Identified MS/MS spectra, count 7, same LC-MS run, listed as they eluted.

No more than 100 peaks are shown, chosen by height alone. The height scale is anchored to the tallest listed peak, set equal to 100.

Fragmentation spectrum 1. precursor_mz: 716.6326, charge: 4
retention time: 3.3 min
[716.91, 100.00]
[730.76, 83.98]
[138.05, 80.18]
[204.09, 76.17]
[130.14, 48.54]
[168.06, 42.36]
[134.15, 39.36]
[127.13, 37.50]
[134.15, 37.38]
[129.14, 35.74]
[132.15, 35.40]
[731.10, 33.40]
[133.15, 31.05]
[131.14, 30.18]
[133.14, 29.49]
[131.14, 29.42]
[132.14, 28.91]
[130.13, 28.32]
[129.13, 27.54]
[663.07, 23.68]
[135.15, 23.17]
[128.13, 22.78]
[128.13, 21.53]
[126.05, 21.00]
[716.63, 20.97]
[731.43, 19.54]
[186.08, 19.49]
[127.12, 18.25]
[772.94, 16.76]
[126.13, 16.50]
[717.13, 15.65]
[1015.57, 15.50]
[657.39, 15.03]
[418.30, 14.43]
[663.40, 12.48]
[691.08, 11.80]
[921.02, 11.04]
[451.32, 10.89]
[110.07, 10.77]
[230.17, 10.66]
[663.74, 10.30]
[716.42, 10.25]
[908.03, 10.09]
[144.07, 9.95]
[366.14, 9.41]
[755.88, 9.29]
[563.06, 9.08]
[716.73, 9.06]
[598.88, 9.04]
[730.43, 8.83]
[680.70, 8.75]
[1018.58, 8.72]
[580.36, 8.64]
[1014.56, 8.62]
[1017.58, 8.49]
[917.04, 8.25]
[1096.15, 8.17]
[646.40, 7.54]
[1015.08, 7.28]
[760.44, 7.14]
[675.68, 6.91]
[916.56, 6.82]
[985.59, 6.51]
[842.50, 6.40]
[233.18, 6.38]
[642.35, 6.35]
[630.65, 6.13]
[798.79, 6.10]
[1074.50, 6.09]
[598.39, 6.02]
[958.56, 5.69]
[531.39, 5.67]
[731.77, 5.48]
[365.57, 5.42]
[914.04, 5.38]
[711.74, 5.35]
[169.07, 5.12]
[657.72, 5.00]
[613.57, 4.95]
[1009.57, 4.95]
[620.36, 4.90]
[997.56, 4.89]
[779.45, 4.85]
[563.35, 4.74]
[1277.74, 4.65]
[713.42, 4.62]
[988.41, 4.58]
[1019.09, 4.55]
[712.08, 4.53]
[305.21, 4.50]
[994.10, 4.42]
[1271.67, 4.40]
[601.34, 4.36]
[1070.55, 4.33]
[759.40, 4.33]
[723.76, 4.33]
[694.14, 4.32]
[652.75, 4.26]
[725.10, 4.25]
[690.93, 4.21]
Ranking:
1. (tmtpro)-LIDNN(HexNAc2Hex2Fuc1)K(tmtpro)TEK(tmtpro) [0.90]
Modified residues: a TMTpro tag on the N-terminus, an N-glycan of composition HexNAc2Hex2Fuc1 on N5, a TMTpro tag on K6 and a TMTpro tag on K9; Elemental formula: C103[13C]21H210N18[15N]6O50; Calculated monoisotopic mass: 2862.5154 Da
Assignments:
mz,ion
126.13,reporter ion
127.12,reporter ion
127.13,reporter ion
128.13,reporter ion
128.13,reporter ion
129.13,reporter ion
129.14,reporter ion
130.13,reporter ion
130.14,reporter ion
131.14,reporter ion
131.14,reporter ion
132.14,reporter ion
132.15,reporter ion
133.14,reporter ion
133.15,reporter ion
134.15,reporter ion
134.15,reporter ion
135.15,reporter ion
138.05,ox HexNAc fragment
144.07,ox HexNAc fragment
168.06,ox HexNAc-2H2O
169.07,ox HexNAc-2H2O isotope
186.08,ox HexNAc-H2O
204.09,ox HexNAc
305.21,cleaved tag
366.14,ox HexHexNAc
418.30,b1+
451.32,y1+
531.39,b2+
580.36,y2+
646.40,b3+
663.07,Y0+++
663.40,y3-H2O+
716.63,precursor++++
730.76,Y1+++
731.10,Y1+++ isotope
731.43,Y1+++ 2nd isotope
731.77,Y1+++ 3rd isotope
760.44,b4+
779.45,Y1+Fuc+++
994.10,Y0++

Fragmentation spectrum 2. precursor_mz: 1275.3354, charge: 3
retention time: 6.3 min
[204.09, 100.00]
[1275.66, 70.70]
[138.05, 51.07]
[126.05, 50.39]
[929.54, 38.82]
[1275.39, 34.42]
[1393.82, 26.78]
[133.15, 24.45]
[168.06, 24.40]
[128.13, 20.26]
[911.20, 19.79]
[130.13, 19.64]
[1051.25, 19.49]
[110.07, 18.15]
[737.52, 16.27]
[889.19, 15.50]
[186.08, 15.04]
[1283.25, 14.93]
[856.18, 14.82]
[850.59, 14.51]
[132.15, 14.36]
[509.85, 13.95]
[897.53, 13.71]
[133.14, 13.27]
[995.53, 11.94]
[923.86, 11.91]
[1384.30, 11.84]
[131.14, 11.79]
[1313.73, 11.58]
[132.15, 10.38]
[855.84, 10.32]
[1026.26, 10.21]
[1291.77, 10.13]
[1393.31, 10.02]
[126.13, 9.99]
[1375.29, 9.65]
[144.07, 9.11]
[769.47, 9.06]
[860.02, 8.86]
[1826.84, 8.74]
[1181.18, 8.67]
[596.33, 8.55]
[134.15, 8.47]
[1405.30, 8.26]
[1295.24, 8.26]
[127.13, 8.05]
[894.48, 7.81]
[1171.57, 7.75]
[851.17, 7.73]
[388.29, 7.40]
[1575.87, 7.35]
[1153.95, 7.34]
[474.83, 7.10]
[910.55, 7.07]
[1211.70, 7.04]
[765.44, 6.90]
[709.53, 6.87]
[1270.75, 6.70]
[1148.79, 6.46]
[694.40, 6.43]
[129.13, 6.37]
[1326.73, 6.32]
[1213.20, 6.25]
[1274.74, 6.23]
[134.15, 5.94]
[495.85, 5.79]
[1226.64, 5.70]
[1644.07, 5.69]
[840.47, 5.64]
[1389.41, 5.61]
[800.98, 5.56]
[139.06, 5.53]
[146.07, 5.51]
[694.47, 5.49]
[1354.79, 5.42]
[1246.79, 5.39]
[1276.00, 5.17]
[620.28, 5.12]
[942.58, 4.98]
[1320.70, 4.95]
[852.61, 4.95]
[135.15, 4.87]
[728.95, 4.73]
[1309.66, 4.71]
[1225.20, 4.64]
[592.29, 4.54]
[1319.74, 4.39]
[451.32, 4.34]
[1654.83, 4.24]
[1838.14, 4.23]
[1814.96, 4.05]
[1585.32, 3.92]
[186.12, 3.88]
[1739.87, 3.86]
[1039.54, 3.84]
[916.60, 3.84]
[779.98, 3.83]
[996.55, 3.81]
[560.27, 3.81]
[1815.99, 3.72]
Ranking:
1. (tmtpro)-K(tmtpro)IPAINQTITEANEK(tmtpro) plus an N-glycan near 1241 Da; its composition is open [0.90]
Assignments:
mz,ion
126.13,reporter ion
127.13,reporter ion
128.13,reporter ion
129.13,reporter ion
130.13,reporter ion
131.14,reporter ion
132.15,reporter ion
132.15,reporter ion
133.14,reporter ion
133.15,reporter ion
134.15,reporter ion
134.15,reporter ion
135.15,reporter ion
138.05,ox HexNAc fragment
139.06,ox HexNAc fragment isotope
144.07,ox HexNAc fragment
168.06,ox HexNAc-2H2O
186.08,ox HexNAc-H2O
204.09,ox HexNAc
451.32,y1+
509.85,b4++
596.33,y8-H2O++
694.40,y3+
709.53,a1+
728.95,b8-H2O++
737.52,b1+
765.44,y4+
850.59,b2+
894.48,y5+
995.53,y6+
1291.77,Y0++
1393.31,Y1++
1393.82,Y1++ isotope
1575.87,Y3++

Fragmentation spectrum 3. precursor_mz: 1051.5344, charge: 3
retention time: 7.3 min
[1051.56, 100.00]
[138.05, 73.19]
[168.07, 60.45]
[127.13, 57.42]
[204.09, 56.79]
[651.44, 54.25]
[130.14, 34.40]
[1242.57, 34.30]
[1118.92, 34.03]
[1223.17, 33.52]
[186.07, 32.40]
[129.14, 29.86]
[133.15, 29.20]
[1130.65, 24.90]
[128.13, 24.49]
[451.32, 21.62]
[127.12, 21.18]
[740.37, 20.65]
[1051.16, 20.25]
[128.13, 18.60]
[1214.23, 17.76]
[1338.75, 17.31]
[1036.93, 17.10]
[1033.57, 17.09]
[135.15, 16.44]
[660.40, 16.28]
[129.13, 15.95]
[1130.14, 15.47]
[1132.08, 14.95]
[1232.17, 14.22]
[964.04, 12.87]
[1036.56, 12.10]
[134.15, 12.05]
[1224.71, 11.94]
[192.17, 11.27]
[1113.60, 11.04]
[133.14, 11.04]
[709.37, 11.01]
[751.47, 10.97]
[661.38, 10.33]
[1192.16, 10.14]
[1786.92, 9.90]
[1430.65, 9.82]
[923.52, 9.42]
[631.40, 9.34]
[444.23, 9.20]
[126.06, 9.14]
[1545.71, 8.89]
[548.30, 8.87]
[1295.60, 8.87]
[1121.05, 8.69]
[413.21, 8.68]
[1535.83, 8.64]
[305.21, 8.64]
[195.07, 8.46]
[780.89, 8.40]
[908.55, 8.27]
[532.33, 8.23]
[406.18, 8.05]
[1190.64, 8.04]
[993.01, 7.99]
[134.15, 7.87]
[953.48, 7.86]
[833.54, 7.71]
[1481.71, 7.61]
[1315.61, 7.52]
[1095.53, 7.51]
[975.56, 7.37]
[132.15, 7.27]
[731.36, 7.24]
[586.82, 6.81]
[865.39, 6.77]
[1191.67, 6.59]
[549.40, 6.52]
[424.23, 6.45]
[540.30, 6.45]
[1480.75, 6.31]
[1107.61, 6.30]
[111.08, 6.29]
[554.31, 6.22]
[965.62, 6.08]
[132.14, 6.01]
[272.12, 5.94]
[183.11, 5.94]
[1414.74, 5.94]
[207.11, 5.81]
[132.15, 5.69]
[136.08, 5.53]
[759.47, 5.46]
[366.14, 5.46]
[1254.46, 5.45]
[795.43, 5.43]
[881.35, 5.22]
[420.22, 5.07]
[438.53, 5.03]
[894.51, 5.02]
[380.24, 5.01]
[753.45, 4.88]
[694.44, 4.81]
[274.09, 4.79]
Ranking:
1. (tmtpro)-NLQVYN(HexNAc2Hex3)ATSNSLTVK(tmtpro) [0.90]
Modified residues: a TMTpro tag on the N-terminus, an N-glycan of composition HexNAc2Hex3 on N6 and a TMTpro tag on K15; Elemental formula: C121[13C]14H224N24[15N]4O56; Calculated monoisotopic mass: 3151.5892 Da
Assignments:
mz,ion
127.12,reporter ion
127.13,reporter ion
128.13,reporter ion
128.13,reporter ion
129.13,reporter ion
129.14,reporter ion
130.14,reporter ion
132.14,reporter ion
132.15,reporter ion
132.15,reporter ion
133.14,reporter ion
133.15,reporter ion
134.15,reporter ion
134.15,reporter ion
135.15,reporter ion
136.08,imm(Y)
138.05,ox HexNAc fragment
168.07,ox HexNAc-2H2O
186.07,ox HexNAc-H2O
204.09,ox HexNAc
305.21,cleaved tag
366.14,ox HexHexNAc
451.32,y1+
532.33,b2+
651.44,y3+
660.40,b3+
759.47,b4+
833.54,y5-H2O+
1036.56,b6+
1107.61,b7+
1130.65,Y0++
1190.64,b8-H2O+
1224.71,y9+
1232.17,Y1++
1338.75,y10+
1414.74,Y3++

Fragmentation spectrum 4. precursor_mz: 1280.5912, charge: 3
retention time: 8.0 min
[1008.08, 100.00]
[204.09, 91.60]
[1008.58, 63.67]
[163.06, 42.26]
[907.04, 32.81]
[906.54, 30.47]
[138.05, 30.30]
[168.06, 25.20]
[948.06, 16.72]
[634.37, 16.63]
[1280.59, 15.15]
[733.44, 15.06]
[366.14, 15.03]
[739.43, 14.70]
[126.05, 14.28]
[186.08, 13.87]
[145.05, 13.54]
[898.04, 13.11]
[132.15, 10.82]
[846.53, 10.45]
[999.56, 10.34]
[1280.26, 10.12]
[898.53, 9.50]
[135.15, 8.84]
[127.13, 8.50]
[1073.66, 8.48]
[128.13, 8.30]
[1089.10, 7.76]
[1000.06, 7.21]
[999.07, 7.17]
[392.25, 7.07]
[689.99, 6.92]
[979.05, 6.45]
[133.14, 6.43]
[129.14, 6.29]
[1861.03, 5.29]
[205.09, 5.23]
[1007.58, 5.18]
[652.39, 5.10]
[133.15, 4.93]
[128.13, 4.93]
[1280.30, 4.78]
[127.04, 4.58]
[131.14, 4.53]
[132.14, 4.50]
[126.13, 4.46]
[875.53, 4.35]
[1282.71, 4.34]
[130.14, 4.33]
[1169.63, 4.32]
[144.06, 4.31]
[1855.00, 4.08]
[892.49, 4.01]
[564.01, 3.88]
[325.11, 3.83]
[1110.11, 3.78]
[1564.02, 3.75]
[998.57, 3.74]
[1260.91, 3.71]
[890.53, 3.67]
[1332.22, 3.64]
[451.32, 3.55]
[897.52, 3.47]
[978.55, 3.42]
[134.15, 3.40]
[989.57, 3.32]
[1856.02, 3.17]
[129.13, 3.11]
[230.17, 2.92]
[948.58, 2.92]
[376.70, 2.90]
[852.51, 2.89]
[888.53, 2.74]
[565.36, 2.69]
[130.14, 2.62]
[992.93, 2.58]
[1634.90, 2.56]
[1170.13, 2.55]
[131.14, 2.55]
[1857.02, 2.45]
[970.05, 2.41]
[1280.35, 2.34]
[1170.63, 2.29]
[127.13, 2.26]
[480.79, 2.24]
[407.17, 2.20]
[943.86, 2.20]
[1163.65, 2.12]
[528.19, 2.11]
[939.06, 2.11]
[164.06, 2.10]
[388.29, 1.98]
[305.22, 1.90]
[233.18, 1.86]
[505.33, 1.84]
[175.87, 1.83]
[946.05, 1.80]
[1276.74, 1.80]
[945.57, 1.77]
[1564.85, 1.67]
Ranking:
1. (tmtpro)-SLEVLN(HexNAc2Hex10)LSSNK(tmtpro) at M+1 [0.90]
Modified residues: a TMTpro tag on the N-terminus, an N-glycan of composition HexNAc2Hex10 on N6 and a TMTpro tag on K11; Elemental formula: C143[13C]14H266N18[15N]4O85; Calculated monoisotopic mass: 3837.7519 Da
Assignments:
mz,ion
126.13,reporter ion
127.13,reporter ion
127.13,reporter ion
128.13,reporter ion
128.13,reporter ion
129.13,reporter ion
129.14,reporter ion
130.14,reporter ion
130.14,reporter ion
131.14,reporter ion
131.14,reporter ion
132.14,reporter ion
132.15,reporter ion
133.14,reporter ion
133.15,reporter ion
134.15,reporter ion
135.15,reporter ion
138.05,ox HexNAc fragment
144.06,ox HexNAc fragment
168.06,ox HexNAc-2H2O
186.08,ox HexNAc-H2O
204.09,ox HexNAc
205.09,ox HexNAc isotope
305.22,cleaved tag
366.14,ox HexHexNAc
392.25,b1+
451.32,y1+
505.33,b2+
528.19,ox Hex2HexNAc
565.36,y2+
634.37,b3+
652.39,y3+
733.44,b4+
739.43,y4+
846.53,b5+
852.51,y5+
906.54,Y0++
907.04,Y0++ isotope
1008.08,Y1++
1008.58,Y1++ isotope
1073.66,b7+
1280.26,precursor+++
1280.59,precursor+++ isotope

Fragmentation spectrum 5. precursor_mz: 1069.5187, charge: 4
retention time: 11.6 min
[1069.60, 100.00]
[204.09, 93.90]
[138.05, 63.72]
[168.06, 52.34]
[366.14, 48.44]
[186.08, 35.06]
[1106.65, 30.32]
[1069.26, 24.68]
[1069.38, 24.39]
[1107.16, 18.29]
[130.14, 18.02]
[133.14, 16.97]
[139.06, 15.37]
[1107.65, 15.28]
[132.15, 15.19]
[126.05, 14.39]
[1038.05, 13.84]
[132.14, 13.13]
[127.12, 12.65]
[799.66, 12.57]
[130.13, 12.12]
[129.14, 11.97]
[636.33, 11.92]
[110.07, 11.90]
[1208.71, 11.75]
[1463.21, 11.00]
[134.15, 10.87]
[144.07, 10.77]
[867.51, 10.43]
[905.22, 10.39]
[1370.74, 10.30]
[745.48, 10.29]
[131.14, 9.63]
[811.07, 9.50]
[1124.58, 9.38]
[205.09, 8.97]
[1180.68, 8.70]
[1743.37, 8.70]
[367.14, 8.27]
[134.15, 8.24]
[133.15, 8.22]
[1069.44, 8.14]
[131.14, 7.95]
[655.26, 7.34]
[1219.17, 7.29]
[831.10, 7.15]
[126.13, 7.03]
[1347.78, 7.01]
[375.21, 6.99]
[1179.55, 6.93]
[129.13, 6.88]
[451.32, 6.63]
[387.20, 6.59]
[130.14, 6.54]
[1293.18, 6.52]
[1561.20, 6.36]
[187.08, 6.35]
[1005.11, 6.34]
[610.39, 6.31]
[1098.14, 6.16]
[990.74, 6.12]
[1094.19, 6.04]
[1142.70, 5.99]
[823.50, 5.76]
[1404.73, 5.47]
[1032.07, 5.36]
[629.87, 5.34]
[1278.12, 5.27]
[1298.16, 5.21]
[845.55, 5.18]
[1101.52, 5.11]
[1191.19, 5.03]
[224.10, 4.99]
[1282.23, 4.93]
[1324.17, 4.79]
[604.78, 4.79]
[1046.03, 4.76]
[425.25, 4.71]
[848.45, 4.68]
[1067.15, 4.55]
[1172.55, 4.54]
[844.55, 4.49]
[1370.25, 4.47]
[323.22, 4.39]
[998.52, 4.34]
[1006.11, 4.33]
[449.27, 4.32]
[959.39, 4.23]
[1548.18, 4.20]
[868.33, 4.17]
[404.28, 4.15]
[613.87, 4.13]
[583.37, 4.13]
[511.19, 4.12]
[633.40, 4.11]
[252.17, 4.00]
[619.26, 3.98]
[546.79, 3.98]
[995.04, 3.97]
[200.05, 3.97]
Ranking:
1. (tmtpro)-VDIIVANLTVTDK(tmtpro) carrying about 2264 Da of N-glycan of unsettled composition, taking the precursor as the M+2 isotope peak [0.90]
Assignments:
mz,ion
126.13,reporter ion
127.12,reporter ion
129.13,reporter ion
129.14,reporter ion
130.13,reporter ion
130.14,reporter ion
130.14,reporter ion
131.14,reporter ion
131.14,reporter ion
132.14,reporter ion
132.15,reporter ion
133.14,reporter ion
133.15,reporter ion
134.15,reporter ion
134.15,reporter ion
138.05,ox HexNAc fragment
139.06,ox HexNAc fragment isotope
144.07,ox HexNAc fragment
168.06,ox HexNAc-2H2O
186.08,ox HexNAc-H2O
187.08,ox HexNAc-H2O isotope
204.09,ox HexNAc
205.09,ox HexNAc isotope
366.14,ox HexHexNAc
367.14,ox HexHexNAc isotope
404.28,b1+
425.25,y5-H2O++
451.32,y1+
745.48,b4+
844.55,b5+
867.51,y5+
1005.11,Y0++
1106.65,Y1++
1107.16,Y1++ isotope
1142.70,b8+
1370.25,Y4++

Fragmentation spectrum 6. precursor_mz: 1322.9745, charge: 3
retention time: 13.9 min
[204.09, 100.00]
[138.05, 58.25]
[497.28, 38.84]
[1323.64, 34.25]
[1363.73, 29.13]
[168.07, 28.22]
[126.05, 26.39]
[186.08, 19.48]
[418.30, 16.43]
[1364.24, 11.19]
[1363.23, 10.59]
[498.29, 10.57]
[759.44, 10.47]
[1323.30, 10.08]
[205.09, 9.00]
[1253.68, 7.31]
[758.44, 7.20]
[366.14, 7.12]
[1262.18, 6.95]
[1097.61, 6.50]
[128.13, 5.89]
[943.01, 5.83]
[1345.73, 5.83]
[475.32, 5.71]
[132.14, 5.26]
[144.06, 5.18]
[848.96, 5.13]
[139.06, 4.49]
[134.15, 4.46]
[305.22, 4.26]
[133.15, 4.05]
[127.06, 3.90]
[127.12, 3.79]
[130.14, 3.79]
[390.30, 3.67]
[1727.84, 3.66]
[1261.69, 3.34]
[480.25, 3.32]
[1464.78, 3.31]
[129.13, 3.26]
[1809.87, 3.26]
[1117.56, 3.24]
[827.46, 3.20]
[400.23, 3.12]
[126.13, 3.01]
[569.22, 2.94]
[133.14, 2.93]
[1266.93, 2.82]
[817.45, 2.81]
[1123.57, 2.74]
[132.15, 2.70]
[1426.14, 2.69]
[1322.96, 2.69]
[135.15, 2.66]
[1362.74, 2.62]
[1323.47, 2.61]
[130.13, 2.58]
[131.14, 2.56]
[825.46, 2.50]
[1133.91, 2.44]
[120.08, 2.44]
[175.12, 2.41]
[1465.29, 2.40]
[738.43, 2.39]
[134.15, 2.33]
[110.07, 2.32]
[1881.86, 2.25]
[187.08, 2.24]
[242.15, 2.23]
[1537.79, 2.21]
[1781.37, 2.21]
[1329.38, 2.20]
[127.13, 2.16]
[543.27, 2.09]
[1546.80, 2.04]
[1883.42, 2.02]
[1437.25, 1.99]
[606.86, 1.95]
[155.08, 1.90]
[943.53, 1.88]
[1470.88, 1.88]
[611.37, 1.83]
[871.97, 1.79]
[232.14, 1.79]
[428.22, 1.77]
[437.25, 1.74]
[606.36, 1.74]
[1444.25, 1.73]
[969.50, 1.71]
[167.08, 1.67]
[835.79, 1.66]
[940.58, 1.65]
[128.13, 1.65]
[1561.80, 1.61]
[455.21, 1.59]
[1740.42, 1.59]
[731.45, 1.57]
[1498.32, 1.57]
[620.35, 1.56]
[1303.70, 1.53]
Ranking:
1. (tmtpro)-IGPGEPLELLC(cam)NVSGALPPAGR, glycosylated (about 1445 Da of glycan, composition uncertain), taking the precursor as the M+1 isotope peak [0.90]
Assignments:
mz,ion
126.13,reporter ion
127.12,reporter ion
127.13,reporter ion
128.13,reporter ion
128.13,reporter ion
129.13,reporter ion
130.13,reporter ion
130.14,reporter ion
131.14,reporter ion
132.14,reporter ion
132.15,reporter ion
133.14,reporter ion
133.15,reporter ion
134.15,reporter ion
134.15,reporter ion
135.15,reporter ion
138.05,ox HexNAc fragment
139.06,ox HexNAc fragment isotope
144.06,ox HexNAc fragment
155.08,internal GP
168.07,ox HexNAc-2H2O
175.12,y1+
186.08,ox HexNAc-H2O
187.08,ox HexNAc-H2O isotope
204.09,ox HexNAc
205.09,ox HexNAc isotope
232.14,y2+
366.14,ox HexHexNAc
390.30,a1+
400.23,y4+
418.30,b1+
475.32,b2+
480.25,y5-NH3+
497.28,y5+
498.29,y5+ isotope
611.37,b4-H2O+
738.43,y8+
758.44,b5+
825.46,y9+
1097.61,b8+
1362.74,Y1++

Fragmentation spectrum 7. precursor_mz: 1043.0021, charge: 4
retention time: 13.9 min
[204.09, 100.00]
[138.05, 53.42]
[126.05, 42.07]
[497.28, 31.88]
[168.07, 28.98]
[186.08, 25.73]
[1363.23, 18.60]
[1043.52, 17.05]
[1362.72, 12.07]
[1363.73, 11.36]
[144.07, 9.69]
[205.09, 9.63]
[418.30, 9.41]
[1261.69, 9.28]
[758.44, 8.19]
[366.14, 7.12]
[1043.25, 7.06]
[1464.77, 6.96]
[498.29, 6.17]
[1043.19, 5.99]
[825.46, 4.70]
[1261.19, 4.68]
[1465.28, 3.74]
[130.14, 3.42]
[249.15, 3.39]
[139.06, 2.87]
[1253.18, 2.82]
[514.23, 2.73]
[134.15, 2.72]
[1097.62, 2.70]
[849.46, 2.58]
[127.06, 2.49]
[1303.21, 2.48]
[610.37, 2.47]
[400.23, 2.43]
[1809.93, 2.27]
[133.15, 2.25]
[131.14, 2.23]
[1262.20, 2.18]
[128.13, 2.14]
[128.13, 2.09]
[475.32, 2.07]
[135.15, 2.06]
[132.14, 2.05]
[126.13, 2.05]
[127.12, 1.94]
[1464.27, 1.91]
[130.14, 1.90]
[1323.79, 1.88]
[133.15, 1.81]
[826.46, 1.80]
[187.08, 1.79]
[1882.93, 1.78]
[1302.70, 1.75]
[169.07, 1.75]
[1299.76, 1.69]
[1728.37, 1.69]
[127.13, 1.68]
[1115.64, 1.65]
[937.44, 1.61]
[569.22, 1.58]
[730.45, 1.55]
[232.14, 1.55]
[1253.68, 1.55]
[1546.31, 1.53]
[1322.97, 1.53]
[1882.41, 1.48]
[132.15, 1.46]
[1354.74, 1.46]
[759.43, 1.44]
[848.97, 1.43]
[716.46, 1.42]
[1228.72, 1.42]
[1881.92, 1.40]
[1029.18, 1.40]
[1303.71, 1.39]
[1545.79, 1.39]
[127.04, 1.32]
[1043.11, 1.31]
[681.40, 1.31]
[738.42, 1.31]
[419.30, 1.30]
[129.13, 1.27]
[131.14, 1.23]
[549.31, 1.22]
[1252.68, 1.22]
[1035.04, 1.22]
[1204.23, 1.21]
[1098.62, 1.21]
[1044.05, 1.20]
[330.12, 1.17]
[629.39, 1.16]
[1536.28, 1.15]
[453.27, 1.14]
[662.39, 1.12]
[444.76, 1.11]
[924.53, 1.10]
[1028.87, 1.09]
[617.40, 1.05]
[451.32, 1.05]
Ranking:
1. (tmtpro)-IGPGEPLELLC(cam)NVSGALPPAGR with an N-glycan of about 1648 Da, composition not settled [0.90]
Assignments:
mz,ion
126.13,reporter ion
127.12,reporter ion
127.13,reporter ion
128.13,reporter ion
128.13,reporter ion
129.13,reporter ion
130.14,reporter ion
130.14,reporter ion
131.14,reporter ion
131.14,reporter ion
132.14,reporter ion
132.15,reporter ion
133.15,reporter ion
133.15,reporter ion
134.15,reporter ion
135.15,reporter ion
138.05,ox HexNAc fragment
139.06,ox HexNAc fragment isotope
144.07,ox HexNAc fragment
168.07,ox HexNAc-2H2O
169.07,ox HexNAc-2H2O isotope
186.08,ox HexNAc-H2O
187.08,ox HexNAc-H2O isotope
204.09,ox HexNAc
205.09,ox HexNAc isotope
232.14,y2+
249.15,y5++
366.14,ox HexHexNAc
400.23,y4+
418.30,b1+
419.30,b1+ isotope
453.27,internal PLEL
475.32,b2+
497.28,y5+
498.29,y5+ isotope
610.37,y6+
629.39,b4+
681.40,y7+
738.42,y8+
758.44,b5+
825.46,y9+
826.46,y9+ isotope
924.53,y10+
1097.62,b8+
1098.62,b8+ isotope
1261.19,Y0++
1261.69,Y0++ isotope
1323.79,b10+
1362.72,Y1++
1363.23,Y1++ isotope
1363.73,Y1++ 2nd isotope
1464.27,Y2++

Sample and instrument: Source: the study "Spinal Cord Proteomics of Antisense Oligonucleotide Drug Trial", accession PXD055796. Source organism: Homo sapiens. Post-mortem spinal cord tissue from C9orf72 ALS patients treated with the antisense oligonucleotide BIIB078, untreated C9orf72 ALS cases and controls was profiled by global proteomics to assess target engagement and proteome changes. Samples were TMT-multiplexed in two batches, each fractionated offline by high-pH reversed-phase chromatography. The digest was prepared with trypsin. The instrument in this experiment was Orbitrap Astral; ions were fragmented by HCD.